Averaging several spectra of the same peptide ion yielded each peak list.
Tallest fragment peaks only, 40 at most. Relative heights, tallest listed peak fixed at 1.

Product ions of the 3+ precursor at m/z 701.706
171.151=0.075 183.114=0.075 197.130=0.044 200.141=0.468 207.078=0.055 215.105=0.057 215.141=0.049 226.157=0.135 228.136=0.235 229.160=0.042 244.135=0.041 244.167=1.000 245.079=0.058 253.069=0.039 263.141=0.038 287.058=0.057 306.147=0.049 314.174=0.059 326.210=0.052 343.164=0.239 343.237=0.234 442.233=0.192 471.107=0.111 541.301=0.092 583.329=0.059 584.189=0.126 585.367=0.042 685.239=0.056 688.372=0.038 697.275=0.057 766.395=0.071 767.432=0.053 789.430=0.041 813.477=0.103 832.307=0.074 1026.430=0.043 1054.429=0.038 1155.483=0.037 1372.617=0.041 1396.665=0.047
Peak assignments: 197.130 (internal VP) | 200.141 (a2) | 215.105 (internal DV) | 215.141 (internal TI) | 226.157 (y2-H2O) | 228.136 (b2) | 244.167 (y2) | 245.079 (internal DE) | 314.174 (internal DVV) | 326.210 (y3-NH3) | 343.164 (b3) | 343.237 (y3) | 442.233 (b4) | 541.301 (b5) | 585.367 (y5) | 688.372 (b6) | 813.477 (y7)
Candidate peptides:
  NIDVVFTIC[Carbamidomethyl]DLLDEIVPK, almost certain, 99%
Chemical formula: C95H155N21O30S | Theoretical neutral mass: 2102.0969 Da | Bond coverage: 9 of 17 | Order taken from the database: N1-I2, T7-L11, L12-D13, E14-I15, P17-K18

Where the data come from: Sample: Escherichia coli. Fragment ions were generated by HCD.